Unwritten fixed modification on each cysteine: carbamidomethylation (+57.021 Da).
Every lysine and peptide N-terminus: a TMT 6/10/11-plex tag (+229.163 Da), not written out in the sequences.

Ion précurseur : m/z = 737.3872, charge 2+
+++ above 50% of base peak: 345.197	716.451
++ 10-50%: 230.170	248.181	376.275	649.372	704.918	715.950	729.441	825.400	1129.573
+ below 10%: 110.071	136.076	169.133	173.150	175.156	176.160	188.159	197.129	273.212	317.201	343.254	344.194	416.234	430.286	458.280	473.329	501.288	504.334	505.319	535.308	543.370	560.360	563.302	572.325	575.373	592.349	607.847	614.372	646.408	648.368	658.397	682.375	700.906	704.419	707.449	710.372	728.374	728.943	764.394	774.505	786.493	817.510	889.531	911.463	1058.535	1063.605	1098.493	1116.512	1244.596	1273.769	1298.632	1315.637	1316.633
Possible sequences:
* N(deam)AFFDGSEK (99%)
Modifications: deamidation on N1; Theoretical neutral mass: 1472.7553 Da; Bond coverage: 8 of 8; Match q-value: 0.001; Precursor neutral mass: 1472.760 Da
Annotation: b1 at 345.197, tag ion at 230.170, y4 at 649.372, y8 at 1129.573, y1 at 376.275, b5 at 825.400, b2 at 416.234, precursor-H2O++ at 728.374, y5 at 764.394, b3 at 563.302, a1 at 317.201, y7 at 1058.535, y6 at 911.463, b4 at 710.372, y2 at 505.319, a3 at 535.308, b8 at 1098.493, y3 at 592.349, a4 at 682.375

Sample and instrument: Taxonomy: Oceanidesulfovibrio marinus. Sample details: run type: fraction series; strain: CS1; material: cells. Peptides were generated by digestion with trypsin. Setup: Q Exactive Plus, HCD.